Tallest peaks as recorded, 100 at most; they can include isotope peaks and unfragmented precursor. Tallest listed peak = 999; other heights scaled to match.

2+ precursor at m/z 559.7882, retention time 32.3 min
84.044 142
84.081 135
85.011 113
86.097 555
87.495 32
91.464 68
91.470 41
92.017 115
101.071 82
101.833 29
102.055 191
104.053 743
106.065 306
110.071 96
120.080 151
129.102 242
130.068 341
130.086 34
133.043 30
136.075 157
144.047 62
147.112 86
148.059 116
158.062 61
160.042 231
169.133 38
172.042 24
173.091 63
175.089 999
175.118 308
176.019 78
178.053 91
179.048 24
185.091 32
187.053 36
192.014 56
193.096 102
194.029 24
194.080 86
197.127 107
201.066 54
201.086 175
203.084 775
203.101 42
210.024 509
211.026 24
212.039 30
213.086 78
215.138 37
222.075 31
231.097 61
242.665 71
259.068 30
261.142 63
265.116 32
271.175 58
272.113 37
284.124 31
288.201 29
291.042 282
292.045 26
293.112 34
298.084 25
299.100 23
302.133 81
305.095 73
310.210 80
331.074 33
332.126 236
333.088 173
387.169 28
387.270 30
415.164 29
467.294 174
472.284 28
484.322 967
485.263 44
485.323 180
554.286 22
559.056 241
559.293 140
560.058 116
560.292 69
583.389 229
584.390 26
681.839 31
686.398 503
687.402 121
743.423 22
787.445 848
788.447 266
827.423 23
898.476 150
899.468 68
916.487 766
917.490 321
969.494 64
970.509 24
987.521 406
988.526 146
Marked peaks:
y1	175.118
y2	288.201
y3	387.270
y4	484.322
y5	583.389
y6	686.398
y7	787.445
y8	916.487
y9	987.521
b2	203.084
b3	332.126
y2-NH3	271.175
y4-NH3	467.294
y8-H2O	898.476
y8-NH3	899.468
y9-H2O^2	485.263
b4-H2O	415.164
a2	175.089
int(VP-CO)	169.133
int(AE-CO)	173.091
int(VP)	197.127
int(AE)	201.086
int(ET-CO)	203.101
int(ET-H2O)	213.086
int(ET)	231.097
int(AET-H2O)	284.124
int(AET)	302.133
int(PVL)	310.210
imm E-H2O	84.044
imm L/I	86.097
imm E	102.055
imm M	104.053
y4 13C	485.323
y5 13C	584.390
y6 13C	687.402
y7 13C	788.447
y8 13C	917.490
y9 13C	988.526
Call: MAETCVPVLR, firm, 99%
Elemental formula: C47H83N13O14S2 | Mass error: -0.5 ppm | From protein: Uromodulin (UMOD, P07911) | Taxon: Homo sapiens | Observed mass: 1117.562 Da

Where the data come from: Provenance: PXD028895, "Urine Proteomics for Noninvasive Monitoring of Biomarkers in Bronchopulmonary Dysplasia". The sample was prepared from Homo sapiens. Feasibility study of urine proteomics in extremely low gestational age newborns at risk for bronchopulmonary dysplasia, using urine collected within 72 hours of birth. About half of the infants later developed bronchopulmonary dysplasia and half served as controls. The sample: material: urine; time: within 72 hours of birth; extract: MStern Blotting tryptic digest. Protein cleavage by trypsin. For these measurements the instrument was Q Exactive and fragmentation was done by HCD.